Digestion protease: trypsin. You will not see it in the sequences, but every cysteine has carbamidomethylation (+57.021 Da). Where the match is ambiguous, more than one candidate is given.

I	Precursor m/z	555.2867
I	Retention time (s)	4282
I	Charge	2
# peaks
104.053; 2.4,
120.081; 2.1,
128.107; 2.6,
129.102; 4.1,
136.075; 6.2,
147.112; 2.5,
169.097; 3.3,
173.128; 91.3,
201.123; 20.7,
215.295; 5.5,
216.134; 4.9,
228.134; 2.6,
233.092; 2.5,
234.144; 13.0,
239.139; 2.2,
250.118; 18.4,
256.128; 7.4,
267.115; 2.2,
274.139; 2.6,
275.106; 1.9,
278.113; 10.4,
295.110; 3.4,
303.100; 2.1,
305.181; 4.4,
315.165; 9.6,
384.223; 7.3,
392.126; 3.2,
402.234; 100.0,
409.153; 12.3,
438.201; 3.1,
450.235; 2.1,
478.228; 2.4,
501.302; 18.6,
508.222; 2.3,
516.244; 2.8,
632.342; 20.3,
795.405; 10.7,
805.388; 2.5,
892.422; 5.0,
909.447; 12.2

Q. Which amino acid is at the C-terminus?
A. Lysine [K].

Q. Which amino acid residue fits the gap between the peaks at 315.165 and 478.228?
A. The two peaks differ by 163.063; this matches tyrosine (Y), residue mass 163.063.

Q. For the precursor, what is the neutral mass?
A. Mass (neutral) 1108.559 Da, computed as (m/z − 1.00728) × 2.

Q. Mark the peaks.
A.
* 104.053 = imm M
* 129.102 = y1-H2O
* 136.075 = imm Y
* 147.112 = y1
* 169.097 = internal-PA
* 173.128 = a2
* 201.123 = b2
* 216.134 = y2-H2O
* 228.134 = internal-LN
* 234.144 = y2
* 250.118 = internal-NY-CO
* 256.128 = internal-PAS
* 267.115 = internal-YM-CO
* 278.113 = internal-NY
* 295.110 = internal-YM
* 305.181 = y3
* 315.165 = b3
* 384.223 = y4-H2O
* 402.234 = y4
* 409.153 = internal-NYM
* 450.235 = a4
* 478.228 = b4
* 501.302 = y5
* 508.222 = internal-NYMV
* 632.342 = y6
* 795.405 = y7
* 805.388 = b7
* 892.422 = y8-NH3
* 909.447 = y8

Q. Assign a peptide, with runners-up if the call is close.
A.
1) SLNYMVPASK (confident)

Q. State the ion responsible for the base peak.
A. m/z: 402.234 | Ion: y4 | Description: the last 4 residues (PASK), charge 1+